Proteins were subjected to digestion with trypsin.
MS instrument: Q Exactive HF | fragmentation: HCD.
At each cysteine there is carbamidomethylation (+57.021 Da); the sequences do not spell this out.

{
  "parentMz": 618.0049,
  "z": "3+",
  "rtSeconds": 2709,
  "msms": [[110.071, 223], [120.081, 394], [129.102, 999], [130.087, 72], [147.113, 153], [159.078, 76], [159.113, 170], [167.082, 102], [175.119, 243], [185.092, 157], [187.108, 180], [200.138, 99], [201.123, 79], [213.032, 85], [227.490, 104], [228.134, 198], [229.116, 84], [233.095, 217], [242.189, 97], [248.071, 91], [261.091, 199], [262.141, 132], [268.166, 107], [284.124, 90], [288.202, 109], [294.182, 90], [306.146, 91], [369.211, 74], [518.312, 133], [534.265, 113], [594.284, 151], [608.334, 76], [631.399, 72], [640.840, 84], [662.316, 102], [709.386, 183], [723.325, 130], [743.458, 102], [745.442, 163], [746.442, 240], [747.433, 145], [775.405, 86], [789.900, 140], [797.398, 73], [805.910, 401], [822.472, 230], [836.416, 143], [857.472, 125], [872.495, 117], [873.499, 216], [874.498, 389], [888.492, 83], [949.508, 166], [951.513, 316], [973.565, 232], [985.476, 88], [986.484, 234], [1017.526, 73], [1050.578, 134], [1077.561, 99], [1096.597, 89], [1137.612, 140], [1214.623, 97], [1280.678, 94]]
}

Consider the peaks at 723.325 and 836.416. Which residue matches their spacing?
Difference 113.091, in line with leucine or isoleucine (L/I) (residue mass 113.084).

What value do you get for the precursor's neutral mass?
By the relation M = (m/z − 1.00728) × 3, M is 1850.993 Da.

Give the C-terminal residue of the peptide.
It is lysine (K).

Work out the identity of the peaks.
147.113,y1
262.141,y2
594.284,y5
723.325,y6
836.416,y7
949.508,y8
1077.561,y9
1214.623,y10
805.910,y14 2+
242.189,b2
129.102,y1-H2O
130.087,y1-NH3
797.398,y14-NH3 2+
284.124,internal-PEG
534.265,internal-PEGLH
110.071,H immonium
120.081,F immonium

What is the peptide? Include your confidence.
1) LKPEGLHQLLEGFQDK | 99%
Probable second peptide in the scan: EMVQNLMVLR [z=2] - y1 175.119, b2 261.091, y2 288.202, y4 518.312, y5 631.399, y6 745.442, y7 873.499